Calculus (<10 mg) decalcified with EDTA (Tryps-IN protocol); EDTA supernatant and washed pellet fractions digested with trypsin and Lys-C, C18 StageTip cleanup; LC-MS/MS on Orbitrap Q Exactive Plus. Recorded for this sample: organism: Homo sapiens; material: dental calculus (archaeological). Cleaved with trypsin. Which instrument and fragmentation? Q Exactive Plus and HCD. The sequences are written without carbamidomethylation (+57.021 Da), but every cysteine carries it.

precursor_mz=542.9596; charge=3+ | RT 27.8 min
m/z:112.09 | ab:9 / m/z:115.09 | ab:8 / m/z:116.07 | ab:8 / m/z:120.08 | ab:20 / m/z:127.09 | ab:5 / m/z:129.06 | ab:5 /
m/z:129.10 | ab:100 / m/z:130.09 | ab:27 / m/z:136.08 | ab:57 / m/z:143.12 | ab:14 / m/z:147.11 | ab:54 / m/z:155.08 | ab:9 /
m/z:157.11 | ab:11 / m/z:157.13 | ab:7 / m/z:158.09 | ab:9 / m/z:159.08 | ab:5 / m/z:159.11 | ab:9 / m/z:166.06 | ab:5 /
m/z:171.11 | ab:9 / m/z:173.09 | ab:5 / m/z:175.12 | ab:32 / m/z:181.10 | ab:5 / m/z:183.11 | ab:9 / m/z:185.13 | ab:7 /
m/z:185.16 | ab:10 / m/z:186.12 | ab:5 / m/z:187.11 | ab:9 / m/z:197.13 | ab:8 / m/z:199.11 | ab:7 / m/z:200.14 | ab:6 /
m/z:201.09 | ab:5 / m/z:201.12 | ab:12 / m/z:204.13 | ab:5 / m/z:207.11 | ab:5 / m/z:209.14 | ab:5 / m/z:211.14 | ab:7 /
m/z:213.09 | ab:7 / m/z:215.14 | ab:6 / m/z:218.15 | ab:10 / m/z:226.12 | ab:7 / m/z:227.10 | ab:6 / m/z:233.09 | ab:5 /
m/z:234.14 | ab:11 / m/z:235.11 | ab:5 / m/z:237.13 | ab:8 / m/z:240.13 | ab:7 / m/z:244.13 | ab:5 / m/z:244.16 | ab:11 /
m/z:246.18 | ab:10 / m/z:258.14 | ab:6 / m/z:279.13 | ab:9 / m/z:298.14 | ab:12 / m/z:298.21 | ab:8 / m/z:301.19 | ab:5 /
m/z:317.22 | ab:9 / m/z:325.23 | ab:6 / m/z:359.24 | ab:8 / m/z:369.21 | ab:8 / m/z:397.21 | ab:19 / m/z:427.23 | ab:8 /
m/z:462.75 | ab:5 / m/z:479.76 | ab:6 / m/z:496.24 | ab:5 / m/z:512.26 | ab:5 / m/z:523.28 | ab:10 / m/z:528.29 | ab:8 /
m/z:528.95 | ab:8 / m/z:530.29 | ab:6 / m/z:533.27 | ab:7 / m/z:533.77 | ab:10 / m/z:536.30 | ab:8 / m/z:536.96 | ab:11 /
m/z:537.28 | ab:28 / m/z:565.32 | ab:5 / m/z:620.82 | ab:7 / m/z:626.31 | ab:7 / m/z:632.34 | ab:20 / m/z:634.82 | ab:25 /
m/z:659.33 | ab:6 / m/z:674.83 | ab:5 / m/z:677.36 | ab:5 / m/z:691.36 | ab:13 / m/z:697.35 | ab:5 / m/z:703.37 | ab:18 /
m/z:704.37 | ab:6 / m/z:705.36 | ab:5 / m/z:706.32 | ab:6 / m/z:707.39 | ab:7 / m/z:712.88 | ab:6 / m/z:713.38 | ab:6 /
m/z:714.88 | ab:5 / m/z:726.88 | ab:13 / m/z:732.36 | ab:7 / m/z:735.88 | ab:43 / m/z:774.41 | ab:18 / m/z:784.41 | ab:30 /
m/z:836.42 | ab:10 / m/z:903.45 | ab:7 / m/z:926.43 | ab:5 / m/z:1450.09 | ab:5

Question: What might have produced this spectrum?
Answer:
* RPTRAAAEAAGSELAR | secure

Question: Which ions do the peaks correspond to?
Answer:
imm(R-NH3)	112.09
y1-H2O	157.11
y1-NH3	158.09
y1	175.12
b2-NH3	237.13
y3	359.24
b8++	427.23
b9++	462.75
parent-H2O+++	536.96
parent-NH3+++	537.28
b5-NH3	565.32
b13-NH3++	626.31
y6	632.34
b13++	634.82
b14++	691.36
y7	703.37
b7-NH3	707.39
b15++	726.88
y15++	735.88
y8	774.41
b8-NH3	836.42
y9	903.45

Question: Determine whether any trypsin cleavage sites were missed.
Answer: 1 skipped, after R4.

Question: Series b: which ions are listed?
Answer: b8, b9, b13, b14 and b15.

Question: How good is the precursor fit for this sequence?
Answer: Calc. m/z 542.9605, error -1.7 ppm.

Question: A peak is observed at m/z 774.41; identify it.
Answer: mz=774.41; ion=y8; description=the last 8 residues (AAGSELAR), charge 1+